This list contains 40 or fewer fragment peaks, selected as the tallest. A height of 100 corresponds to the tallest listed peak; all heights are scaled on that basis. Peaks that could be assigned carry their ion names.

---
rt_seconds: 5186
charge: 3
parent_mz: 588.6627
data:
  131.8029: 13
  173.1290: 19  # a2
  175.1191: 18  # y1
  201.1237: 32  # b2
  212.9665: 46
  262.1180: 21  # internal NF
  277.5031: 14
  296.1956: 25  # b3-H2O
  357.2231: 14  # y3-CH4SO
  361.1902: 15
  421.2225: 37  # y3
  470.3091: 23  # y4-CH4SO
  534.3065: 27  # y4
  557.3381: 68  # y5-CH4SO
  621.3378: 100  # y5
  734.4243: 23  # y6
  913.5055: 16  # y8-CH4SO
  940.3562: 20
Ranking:
  ISIVNFLDQLSLVM[+15.9949]R, very likely
Modified residues: oxidation on M14; Chemical formula: C79H134N20O23S; Calculated mass: 1762.9651 Da; Precursor error: +0.6 ppm; Matched intensity: 80%; Bonds covered: 6 of 14; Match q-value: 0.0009; Observed mass: 1762.966 Da; Stretches of unproven order: I1-S2, I3-Q9, V13-M14

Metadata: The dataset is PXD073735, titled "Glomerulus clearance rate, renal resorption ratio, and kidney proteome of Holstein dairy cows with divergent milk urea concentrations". Sampled organism(s): Bos taurus. The sample: strain: German Holstein; material: kidney cortex and medulla; medium: total mixed ration, 15% crude protein. Digestion protease: trypsin. Source instrument: Q Exactive HF.